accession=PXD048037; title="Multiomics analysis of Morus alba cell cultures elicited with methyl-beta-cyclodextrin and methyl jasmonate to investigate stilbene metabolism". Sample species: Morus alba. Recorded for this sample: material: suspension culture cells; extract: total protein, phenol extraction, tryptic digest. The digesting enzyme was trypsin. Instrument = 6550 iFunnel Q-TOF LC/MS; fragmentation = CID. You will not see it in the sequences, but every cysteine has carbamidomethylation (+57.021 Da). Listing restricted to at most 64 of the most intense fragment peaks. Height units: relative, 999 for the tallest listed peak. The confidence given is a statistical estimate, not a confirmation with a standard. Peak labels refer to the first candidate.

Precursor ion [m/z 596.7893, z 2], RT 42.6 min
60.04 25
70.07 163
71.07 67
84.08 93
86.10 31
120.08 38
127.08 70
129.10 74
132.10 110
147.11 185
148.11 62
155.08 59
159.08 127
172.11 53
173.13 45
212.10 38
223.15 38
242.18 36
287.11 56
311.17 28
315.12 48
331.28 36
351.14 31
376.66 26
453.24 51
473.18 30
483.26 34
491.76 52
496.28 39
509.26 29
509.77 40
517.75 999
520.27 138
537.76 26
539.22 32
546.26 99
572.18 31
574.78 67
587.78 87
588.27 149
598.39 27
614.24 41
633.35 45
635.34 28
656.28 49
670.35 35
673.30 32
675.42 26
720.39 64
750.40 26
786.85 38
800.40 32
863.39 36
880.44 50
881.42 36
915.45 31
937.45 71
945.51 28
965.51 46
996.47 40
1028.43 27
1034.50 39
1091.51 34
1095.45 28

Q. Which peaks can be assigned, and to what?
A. 517.75 (y9^2+), 147.11 (y1), 70.07 (P immonium), 588.27 (parent-NH3^2+), 159.08 (b2), 546.26 (y10^2+), 84.08 (K-NH3 immonium), 587.78 (parent-H2O^2+), 937.45 (y8), 720.39 (y6), 155.08 (int GP), 880.44 (y7), 633.35 (y5), 1034.50 (y9), 212.10 (int GPG), 863.39 (y7-NH3), 1091.51 (y10), 673.30 (b7), 86.10 (L/I immonium), 473.18 (b5), 537.76 (y10-NH3^2+)

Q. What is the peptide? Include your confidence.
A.
1. TGPGCSIELMK [0.99]